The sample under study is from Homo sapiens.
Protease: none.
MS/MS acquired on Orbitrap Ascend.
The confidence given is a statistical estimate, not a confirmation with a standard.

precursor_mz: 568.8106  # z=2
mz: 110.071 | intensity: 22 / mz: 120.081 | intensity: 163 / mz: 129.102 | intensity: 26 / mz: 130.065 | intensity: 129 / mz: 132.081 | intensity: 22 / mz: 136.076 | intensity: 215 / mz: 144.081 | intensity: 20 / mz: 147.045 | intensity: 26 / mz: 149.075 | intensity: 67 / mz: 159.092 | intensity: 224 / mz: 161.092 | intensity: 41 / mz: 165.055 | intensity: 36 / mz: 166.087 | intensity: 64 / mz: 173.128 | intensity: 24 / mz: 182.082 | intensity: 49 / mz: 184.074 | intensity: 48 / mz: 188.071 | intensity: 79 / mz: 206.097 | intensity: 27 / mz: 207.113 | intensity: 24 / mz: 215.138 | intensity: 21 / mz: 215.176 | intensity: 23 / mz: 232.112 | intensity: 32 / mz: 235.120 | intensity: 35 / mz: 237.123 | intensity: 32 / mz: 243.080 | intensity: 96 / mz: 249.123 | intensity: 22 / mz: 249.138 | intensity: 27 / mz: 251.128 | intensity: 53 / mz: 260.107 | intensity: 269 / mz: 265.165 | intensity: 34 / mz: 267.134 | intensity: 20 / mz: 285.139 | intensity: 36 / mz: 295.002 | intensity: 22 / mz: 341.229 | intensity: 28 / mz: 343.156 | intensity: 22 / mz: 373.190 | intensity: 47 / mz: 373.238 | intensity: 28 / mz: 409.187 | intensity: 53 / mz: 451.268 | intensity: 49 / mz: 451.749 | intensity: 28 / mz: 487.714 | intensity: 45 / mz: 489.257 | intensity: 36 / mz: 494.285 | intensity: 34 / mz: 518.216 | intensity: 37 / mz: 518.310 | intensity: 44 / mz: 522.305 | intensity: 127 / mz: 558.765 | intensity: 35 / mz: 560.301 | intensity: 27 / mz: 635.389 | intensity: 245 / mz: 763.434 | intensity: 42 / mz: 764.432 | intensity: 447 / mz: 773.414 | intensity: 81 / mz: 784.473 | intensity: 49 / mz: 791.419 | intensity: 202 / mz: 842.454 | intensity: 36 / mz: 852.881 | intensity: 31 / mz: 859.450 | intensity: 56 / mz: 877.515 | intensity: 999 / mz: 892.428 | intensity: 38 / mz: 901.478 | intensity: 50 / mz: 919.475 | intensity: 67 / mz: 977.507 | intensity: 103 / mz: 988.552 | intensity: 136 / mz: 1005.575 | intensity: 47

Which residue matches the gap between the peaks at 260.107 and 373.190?
A gap of 113.083 fits leucine or isoleucine (L/I), residue mass 113.084.

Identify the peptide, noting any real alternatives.
MQIELARYI
How sure: 99%
Next best: -

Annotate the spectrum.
[(136.076, "Imm-Y"), (232.112, "a2"), (243.080, "b2-NH3"), (260.107, "b2"), (341.229, "int LAR"), (373.190, "b3"), (451.268, "y3"), (494.285, "y8-H2O(2+)"), (522.305, "y4"), (560.301, "p-NH3(2+)"), (635.389, "y5"), (764.432, "y6"), (842.454, "b7"), (877.515, "y7"), (988.552, "y8-NH3"), (1005.575, "y8")]

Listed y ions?
y3, y4, y5, y6, y7 and y8.